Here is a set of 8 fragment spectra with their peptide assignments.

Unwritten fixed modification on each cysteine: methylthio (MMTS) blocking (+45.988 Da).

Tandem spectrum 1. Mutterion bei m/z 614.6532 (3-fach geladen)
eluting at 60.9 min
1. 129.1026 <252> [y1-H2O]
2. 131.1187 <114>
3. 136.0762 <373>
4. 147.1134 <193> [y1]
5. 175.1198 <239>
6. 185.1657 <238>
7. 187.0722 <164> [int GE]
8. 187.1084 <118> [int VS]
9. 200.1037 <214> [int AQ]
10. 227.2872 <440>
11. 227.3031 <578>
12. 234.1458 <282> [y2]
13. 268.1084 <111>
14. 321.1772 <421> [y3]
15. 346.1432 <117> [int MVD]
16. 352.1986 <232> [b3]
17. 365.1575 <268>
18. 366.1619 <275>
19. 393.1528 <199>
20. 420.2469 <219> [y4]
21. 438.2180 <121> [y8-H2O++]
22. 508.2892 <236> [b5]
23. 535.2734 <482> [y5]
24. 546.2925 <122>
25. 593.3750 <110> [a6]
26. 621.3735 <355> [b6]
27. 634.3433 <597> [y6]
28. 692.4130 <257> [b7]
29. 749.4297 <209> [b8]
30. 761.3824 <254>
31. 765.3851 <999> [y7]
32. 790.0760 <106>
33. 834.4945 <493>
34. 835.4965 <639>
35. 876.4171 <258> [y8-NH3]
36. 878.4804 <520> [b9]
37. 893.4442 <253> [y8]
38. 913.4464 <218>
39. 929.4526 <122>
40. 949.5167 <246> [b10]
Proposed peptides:
1) LTHVGIAGEAQMVDVSSK (very strong, 99%)
PTMs: none; Theoretical neutral mass: 1840.9353 Da; Explained intensity: 59%

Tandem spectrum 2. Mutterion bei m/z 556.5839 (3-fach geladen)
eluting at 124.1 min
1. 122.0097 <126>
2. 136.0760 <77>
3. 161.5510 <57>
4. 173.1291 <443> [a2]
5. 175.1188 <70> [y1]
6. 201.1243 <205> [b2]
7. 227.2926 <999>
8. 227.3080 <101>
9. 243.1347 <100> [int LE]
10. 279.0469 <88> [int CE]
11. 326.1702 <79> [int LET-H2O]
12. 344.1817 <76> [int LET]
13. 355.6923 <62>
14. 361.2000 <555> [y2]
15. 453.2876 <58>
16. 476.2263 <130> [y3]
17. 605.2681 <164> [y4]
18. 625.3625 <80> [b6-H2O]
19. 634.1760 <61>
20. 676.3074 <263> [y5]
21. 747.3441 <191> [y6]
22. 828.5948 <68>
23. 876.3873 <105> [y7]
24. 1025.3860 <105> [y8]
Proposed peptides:
1) TVLETVCEAAEDWR (very strong, 99%)
PTMs: only the fixed ones; Theoretical neutral mass: 1666.7331 Da; Explained intensity: 62%

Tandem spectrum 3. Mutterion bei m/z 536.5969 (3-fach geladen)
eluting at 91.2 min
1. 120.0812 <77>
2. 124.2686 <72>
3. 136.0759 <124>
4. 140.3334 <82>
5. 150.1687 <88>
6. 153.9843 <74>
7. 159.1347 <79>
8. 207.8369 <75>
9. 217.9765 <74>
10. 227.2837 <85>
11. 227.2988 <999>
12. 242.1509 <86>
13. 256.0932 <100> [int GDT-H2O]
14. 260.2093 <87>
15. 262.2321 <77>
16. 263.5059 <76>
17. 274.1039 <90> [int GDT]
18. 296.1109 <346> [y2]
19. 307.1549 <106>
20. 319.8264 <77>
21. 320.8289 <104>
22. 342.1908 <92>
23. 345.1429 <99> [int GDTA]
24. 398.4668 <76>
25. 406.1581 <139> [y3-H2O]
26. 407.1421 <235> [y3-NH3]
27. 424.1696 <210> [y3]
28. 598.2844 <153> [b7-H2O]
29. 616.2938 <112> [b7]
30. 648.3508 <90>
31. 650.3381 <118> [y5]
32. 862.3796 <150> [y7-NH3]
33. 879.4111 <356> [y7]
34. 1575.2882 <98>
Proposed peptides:
1) IGDTAGTIDNIIQCK (strong, 90%)
PTMs: only the fixed ones; Theoretical neutral mass: 1606.7695 Da; Explained intensity: 43%

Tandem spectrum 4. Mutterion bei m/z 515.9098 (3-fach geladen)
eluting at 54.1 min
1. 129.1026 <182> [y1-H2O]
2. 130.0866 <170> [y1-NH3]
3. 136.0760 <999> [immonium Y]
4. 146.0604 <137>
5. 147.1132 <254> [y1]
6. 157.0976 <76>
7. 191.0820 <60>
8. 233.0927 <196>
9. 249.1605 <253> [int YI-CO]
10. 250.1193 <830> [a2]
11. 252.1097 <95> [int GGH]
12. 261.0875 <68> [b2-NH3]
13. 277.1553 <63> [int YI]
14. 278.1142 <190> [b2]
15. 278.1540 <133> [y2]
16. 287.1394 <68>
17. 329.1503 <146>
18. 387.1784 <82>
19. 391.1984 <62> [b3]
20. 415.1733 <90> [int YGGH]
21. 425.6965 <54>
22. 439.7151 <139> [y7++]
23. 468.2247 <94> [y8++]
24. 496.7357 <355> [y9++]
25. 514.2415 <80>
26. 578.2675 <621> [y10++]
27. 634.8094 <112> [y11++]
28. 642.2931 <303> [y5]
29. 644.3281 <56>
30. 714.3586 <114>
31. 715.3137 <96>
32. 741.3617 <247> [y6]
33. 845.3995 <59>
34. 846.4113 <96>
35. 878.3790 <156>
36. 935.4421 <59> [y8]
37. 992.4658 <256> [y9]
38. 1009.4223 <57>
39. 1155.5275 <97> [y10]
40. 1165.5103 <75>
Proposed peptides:
1) NYIYGGHVSNYMK (very strong, 99%)
PTMs: none; Theoretical neutral mass: 1544.7082 Da; Explained intensity: 78%

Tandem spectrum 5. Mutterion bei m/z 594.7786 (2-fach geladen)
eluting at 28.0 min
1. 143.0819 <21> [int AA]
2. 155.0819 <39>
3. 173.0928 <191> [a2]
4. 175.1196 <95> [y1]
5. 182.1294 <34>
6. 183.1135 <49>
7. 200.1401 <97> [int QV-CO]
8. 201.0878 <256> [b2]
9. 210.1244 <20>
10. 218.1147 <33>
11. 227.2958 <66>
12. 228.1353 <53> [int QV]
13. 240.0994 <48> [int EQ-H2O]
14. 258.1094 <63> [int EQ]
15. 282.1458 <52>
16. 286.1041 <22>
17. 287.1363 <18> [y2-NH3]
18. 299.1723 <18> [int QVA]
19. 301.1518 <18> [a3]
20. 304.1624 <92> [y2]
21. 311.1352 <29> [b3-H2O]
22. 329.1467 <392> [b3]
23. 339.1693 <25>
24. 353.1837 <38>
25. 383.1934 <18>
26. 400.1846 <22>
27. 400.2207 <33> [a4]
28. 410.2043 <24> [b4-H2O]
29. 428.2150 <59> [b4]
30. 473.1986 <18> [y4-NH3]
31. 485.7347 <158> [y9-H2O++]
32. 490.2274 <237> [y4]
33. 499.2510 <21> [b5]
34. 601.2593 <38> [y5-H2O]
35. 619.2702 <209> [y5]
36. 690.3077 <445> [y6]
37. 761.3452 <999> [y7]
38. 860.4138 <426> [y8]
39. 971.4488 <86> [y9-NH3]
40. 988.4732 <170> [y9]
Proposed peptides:
1) AEQVAAEGEER (very strong, 99%)
PTMs: none; Theoretical neutral mass: 1187.5418 Da; Explained intensity: 91%

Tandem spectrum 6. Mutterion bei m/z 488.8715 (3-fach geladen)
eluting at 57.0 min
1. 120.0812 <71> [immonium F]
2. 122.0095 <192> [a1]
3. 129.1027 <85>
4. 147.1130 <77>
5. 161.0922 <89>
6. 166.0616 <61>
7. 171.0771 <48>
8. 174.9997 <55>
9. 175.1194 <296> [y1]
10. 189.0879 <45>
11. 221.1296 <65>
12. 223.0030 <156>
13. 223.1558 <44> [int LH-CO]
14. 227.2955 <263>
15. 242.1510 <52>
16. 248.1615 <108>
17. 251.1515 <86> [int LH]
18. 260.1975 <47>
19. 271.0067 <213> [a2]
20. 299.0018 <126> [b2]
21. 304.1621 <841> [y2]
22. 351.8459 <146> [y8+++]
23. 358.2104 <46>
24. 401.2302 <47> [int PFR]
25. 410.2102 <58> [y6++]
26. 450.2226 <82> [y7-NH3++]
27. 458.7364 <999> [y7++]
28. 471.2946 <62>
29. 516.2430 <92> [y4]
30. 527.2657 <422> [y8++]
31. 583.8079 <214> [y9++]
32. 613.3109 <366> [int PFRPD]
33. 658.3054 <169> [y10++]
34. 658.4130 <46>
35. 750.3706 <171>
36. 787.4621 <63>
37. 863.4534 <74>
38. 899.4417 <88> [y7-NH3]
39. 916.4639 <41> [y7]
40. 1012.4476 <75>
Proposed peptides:
1) CCLHPFRPDER (very strong, 99%)
PTMs: only the fixed ones; Theoretical neutral mass: 1463.5931 Da; Explained intensity: 73%

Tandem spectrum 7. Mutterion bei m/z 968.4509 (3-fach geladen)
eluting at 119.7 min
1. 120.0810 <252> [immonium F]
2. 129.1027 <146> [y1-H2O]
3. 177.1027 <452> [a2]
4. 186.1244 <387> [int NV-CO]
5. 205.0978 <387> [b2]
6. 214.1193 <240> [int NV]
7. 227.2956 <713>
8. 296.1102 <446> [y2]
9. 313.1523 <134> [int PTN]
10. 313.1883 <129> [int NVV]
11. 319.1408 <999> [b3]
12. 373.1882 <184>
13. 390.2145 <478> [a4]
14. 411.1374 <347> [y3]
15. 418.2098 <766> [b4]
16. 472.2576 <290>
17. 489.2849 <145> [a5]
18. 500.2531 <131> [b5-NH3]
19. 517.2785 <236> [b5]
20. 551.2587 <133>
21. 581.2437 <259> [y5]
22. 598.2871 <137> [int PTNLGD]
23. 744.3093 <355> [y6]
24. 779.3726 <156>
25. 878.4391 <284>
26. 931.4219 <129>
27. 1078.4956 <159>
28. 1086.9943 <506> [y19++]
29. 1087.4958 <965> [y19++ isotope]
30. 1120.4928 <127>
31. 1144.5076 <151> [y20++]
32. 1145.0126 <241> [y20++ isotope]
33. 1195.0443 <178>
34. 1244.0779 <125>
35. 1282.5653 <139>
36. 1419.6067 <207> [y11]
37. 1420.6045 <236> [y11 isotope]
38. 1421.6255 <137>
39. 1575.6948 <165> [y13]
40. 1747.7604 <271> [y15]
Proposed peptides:
1) GFNVVVDPTNLGDGVHYFEVYGIDCK (very strong, 99%)
PTMs: only the fixed ones; Theoretical neutral mass: 2902.3306 Da; Explained intensity: 77%

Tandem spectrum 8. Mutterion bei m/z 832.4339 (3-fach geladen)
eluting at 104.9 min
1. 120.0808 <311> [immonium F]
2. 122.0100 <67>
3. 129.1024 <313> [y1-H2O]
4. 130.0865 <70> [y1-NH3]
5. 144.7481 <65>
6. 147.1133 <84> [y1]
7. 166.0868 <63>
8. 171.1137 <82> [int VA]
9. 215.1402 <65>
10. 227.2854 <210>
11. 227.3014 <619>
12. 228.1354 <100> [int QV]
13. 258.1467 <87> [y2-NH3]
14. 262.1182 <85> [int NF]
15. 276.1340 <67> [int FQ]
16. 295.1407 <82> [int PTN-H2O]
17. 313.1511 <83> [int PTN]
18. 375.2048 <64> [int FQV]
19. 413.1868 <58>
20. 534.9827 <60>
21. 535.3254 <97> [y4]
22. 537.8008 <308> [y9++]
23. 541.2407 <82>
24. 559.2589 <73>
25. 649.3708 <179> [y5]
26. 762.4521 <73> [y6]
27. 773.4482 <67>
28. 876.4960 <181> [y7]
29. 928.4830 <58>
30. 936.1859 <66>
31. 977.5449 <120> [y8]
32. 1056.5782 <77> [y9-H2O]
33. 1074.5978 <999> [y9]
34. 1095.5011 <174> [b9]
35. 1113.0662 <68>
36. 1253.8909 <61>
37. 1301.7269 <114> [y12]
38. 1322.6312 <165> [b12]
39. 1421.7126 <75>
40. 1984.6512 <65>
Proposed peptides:
1) LKDCLSNFQVAGVPTNINFLQK (strong, 90%)
PTMs: only the fixed ones; Theoretical neutral mass: 2494.2712 Da; Explained intensity: 68%

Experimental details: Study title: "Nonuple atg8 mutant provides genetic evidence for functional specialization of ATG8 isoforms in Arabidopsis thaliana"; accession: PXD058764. Taxon: Arabidopsis thaliana. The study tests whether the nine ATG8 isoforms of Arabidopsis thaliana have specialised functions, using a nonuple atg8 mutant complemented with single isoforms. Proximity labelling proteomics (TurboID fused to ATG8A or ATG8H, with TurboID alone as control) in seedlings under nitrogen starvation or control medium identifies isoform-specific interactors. Recorded for this sample: strain: Col-0; material: seedlings, 7-day-old; extract: streptavidin pull-down of biotinylated proteins, on-bead trypsin digest. The protein sample was treated with trypsin for digestion. Instrument: Orbitrap Exploris 480, HCD.